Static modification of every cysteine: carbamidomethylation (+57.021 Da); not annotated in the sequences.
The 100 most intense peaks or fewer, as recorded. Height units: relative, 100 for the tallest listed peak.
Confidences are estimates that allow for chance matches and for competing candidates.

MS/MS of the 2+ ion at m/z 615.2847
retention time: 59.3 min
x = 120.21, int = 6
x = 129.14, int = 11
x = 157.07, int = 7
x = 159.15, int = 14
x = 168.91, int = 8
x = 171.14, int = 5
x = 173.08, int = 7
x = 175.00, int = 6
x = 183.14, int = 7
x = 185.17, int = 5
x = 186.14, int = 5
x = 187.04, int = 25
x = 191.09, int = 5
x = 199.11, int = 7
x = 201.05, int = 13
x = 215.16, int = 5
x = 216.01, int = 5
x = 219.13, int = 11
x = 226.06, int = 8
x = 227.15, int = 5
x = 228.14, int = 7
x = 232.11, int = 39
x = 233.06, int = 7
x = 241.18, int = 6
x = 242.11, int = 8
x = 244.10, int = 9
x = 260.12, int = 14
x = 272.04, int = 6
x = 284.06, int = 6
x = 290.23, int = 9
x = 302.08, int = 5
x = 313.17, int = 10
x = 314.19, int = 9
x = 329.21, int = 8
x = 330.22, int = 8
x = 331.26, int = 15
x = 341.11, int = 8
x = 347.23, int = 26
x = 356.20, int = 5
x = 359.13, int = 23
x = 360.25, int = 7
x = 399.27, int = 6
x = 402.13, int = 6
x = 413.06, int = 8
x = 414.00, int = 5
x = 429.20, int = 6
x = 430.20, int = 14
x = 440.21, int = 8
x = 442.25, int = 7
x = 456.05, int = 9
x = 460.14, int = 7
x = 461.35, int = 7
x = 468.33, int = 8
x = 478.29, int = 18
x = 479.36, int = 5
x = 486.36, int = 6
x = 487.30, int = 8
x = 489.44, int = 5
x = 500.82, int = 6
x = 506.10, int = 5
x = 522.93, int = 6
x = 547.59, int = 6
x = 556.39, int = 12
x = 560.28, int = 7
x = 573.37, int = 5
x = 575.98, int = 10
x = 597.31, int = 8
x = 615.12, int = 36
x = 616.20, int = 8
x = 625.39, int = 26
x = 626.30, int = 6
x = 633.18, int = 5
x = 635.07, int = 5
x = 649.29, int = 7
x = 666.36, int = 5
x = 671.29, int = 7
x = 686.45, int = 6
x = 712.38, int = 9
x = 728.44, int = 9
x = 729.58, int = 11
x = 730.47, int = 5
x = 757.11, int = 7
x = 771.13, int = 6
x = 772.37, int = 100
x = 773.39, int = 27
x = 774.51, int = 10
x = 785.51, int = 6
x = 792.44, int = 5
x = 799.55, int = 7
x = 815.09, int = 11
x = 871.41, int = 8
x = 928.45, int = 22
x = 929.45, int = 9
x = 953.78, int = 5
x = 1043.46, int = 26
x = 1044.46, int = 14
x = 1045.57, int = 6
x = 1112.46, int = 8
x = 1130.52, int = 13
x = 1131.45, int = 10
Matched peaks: 120.21: F immonium; 159.15: a2; 187.04: b2; 215.16: y2-NH3; 232.11: y2; 284.06: b3-H2O; 302.08: b3; 313.17: y5^2; 329.21: y3-H2O; 330.22: y3-NH3; 331.26: a4; 341.11: b4-H2O; 347.23: y3; 359.13: b4; 360.25: b4 iso1; 440.21: b5-H2O; 478.29: y4; 479.36: y4 iso1; 625.39: y5; 626.30: y5 iso1; 772.37: y6; 773.39: y6 iso1; 871.41: y7; 928.45: y8; 929.45: y8 iso1; 1043.46: y9; 1044.46: y9 iso1; 1112.46: y10-H2O; 1130.52: y10; 1131.45: y10 iso1
Possible identities: {"VSDGVFFMN[Deamidated]GR": "almost certain"}
Formula: C54H80N14O17S; Theoretical neutral mass: 1228.5547 Da; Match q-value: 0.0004; Measured neutral mass: 1228.555 Da; Order taken from the database: G10-R11

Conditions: Peptides were produced with trypsin as the protease. Precursors were fragmented using HCD; instrument: Orbitrap Fusion. The fragment scans are low resolution (about ±0.5 m/z).